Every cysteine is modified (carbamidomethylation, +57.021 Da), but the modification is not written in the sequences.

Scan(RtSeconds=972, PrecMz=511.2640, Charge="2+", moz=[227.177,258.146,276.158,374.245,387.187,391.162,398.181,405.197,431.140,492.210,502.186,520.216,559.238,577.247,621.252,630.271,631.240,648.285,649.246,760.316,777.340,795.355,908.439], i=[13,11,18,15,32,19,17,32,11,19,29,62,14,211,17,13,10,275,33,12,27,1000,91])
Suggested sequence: LIFAGDEEK, 0.99
Modified residues: none | Error: +0.7 ppm | Bond coverage: 6 of 8 | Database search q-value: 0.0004 | Observed mass: 1020.513 Da | Residues whose order the peaks leave open: G5-D6, E8-K9
Identified fragments:
| m/z | ion |
|---|---|
| 227.177 | b2 |
| 258.146 | y2-H2O |
| 276.158 | y2 |
| 374.245 | b3 |
| 387.187 | y3-H2O |
| 391.162 | int(FAGD) |
| 398.181 | y7++ |
| 405.197 | y3 |
| 431.140 | int(GDEE) |
| 559.238 | y5-H2O |
| 577.247 | y5 |
| 630.271 | y6-H2O |
| 648.285 | y6 |
| 777.340 | y7-H2O |
| 795.355 | y7 |
| 908.439 | y8 |

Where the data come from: Species in the dataset: Pichia kudriavzevii and Pichia kluyveri. Tryptic peptides (200 ng) separated on nanoElute C18 column with 20-min gradient; timsTOF Pro 2, DDA-PASEF, m/z 100–1700, label-free; identification with PEAKS. The proteins were cleaved with trypsin. Spectra were acquired on timsTOF Pro.